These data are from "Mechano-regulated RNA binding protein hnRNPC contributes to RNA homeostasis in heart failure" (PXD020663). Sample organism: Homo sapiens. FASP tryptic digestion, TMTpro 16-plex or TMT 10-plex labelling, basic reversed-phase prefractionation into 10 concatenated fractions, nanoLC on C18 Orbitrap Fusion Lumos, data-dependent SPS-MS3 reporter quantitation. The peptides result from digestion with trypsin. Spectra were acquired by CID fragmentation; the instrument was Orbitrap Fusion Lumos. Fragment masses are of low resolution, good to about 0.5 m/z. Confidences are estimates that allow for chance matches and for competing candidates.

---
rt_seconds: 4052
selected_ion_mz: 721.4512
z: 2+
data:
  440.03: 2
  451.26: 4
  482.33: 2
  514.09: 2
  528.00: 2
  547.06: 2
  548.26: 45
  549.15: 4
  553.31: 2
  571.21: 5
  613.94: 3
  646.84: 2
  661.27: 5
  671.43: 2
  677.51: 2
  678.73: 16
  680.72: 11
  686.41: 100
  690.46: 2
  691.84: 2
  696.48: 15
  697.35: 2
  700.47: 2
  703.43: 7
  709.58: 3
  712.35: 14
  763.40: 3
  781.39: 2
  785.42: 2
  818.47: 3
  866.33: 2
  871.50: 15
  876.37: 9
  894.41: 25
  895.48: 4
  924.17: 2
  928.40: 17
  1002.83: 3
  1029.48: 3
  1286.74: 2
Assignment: LADLTGPIIPK[TMTpro] (prob. 99%)
Mods: a TMTpro tag on K11; Molecular formula: C61[13C]7H117N13[15N]2O18; Calculated mass: 1440.8877 Da; Precursor mass error: +0.1 ppm; Explained intensity: 45%; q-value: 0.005; From protein: Tropomodulin-1 (TMOD1, P28289); Taxon: Homo sapiens
What each peak is: 451.26 [y1 +K[TMTpro]], 548.26 [y2 +P], 661.27 [y3 +I], 871.50 [y5 +PI], 928.40 [y6 +G], 1029.48 [y7 +T], 514.09 [b5], 571.21 [b6 +G], 781.39 [b8 +PI], 894.41 [b9 +I], 763.40 [b8-H2O], 876.37 [b9-H2O], 712.35 [p-H2O²⁺], 549.15 [y2 isotope], 895.48 [b9 isotope]